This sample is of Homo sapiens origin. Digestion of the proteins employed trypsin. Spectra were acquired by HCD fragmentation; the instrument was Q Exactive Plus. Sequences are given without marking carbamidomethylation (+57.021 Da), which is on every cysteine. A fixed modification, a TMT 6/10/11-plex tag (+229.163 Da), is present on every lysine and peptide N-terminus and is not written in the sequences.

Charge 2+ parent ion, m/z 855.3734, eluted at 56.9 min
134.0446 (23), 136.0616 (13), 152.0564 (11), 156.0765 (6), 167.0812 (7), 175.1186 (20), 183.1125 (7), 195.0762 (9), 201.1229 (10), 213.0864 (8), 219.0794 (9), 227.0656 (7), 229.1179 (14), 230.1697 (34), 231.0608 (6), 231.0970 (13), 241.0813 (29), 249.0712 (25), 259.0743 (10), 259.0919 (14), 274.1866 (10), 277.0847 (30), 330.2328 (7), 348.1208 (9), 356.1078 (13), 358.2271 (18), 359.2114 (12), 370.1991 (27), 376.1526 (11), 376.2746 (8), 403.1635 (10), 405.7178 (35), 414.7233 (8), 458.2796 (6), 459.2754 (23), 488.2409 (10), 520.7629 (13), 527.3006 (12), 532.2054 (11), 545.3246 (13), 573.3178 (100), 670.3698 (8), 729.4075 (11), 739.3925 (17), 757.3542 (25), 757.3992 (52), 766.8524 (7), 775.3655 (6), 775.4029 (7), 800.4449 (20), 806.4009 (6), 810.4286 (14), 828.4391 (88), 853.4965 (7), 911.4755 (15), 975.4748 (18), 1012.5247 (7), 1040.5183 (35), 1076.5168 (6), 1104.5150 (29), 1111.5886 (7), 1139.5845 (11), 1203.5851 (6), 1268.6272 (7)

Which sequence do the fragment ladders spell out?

The precursor is at m/z 855.3734, its charge is 2+, and its neutral mass is 1708.732 Da.

b series, reading in from the N-terminus, initial value a proton (1.007):
b1 358.2271: +357.2198 = Q with the terminal +229.16
b2 459.2754: +101.0483 = T
b3 573.3178: +114.0424 = N
b4 670.3698: +97.0520 = P
b5 757.3992: +87.0294 = S
b6 828.4391: +71.0399 = A
b7 975.4748: +147.0357 = M(+15.99)
b8 1104.5150: +129.0402 = E
b9 1203.5851: +99.0701 = V
End of the b ladder to MH+ - H2O: 488.14 = an unread stretch

These singly charged ions give only part of the sequence: QTNPSAM(+15.99)EV<488.14>.

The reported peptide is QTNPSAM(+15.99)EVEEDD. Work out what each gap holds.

488.14 = EEDD (calculated 488.139)
Whole peptide: calculated 1708.730 Da, measured 1708.732.

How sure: 99%
Peak labels: 134.0446: y1, 249.0712: y2, 358.2271: b1, 459.2754: b2, 573.3178: b3, 670.3698: b4, 757.3992: b5, 828.4391: b6, 975.4748: b7, 1104.5150: b8, 1203.5851: b9, 231.0608: y2-H2O, 739.3925: b5-H2O, 810.4286: b6-H2O, 911.4755: b7-CH4SO, 1040.5183: b8-CH4SO, 1139.5845: b9-CH4SO, 1268.6272: b10-CH4SO, 330.2328: a1, 545.3246: a3, 729.4075: a5, 800.4449: a6, 1076.5168: a8, 201.1229: int EV-CO, 219.0794: int AM(+15.99), 229.1179: int EV, 231.0970: int EE-CO, 241.0813: int EE-H2O, 259.0743: int M(+15.99)E-H2O, 259.0919: int EE, 277.0847: int M(+15.99)E, 348.1208: int AM(+15.99)E, 376.1526: int M(+15.99)EV, 403.1635: int PSAM(+15.99), 532.2054: int PSAM(+15.99)E, 230.1697: tag ion